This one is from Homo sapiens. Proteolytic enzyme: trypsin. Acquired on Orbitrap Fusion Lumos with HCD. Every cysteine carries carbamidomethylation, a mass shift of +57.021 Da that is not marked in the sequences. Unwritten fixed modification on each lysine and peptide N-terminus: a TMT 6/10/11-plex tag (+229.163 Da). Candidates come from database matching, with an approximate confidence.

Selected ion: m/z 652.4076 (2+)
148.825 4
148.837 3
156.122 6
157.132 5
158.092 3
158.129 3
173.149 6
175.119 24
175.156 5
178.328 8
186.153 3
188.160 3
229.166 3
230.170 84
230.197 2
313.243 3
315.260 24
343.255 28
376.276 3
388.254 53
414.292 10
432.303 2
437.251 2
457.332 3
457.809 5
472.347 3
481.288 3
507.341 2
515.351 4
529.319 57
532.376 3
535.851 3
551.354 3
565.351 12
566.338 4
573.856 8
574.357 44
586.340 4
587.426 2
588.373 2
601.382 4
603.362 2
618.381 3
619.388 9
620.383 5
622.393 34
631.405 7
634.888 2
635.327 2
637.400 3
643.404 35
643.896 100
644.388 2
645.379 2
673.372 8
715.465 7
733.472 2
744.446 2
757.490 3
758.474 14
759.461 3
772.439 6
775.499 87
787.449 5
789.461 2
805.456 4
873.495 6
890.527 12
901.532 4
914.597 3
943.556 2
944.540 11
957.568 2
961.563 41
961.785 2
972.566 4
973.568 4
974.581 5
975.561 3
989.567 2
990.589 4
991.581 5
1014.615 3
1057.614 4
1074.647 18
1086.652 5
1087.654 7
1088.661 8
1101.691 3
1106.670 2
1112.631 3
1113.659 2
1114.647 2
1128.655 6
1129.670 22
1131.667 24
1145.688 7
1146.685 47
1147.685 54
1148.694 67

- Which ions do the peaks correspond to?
  643.896 parent-17^2; 775.499 y5; 230.170 tag ion; 529.319 b3; 388.254 y5^2; 961.563 y7; 643.404 parent-18^2; 343.255 b1; 315.260 a1; 175.119 y1; 758.474 y5-17; 565.351 b7^2; 890.527 y6; 944.540 y7-17; 414.292 b2; 673.372 b5; 772.439 b6; 873.495 y6-17; 586.340 b4; 515.351 y2-17; 481.288 y7^2; 532.376 y2; 757.490 y5-18; 457.332 int VK; 158.092 y1-17; 744.446 a6; 437.251 y6-17^2; 943.556 y7-18; 645.379 a5

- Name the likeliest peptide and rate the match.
  IADGSVKR [confident, 99%]

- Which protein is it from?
  Aldo-keto reductase family 1 member C1 (AKR1C1, Q04828), residues 69 to 76; it is shared, with other genes numbering 3.

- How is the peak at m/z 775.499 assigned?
  The ion observed at m/z 775.499 is y5. It represents the last 5 residues (GSVKR), charge 1+.

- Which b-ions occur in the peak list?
  b1, b2, b3, b4, b5, b6 and b7.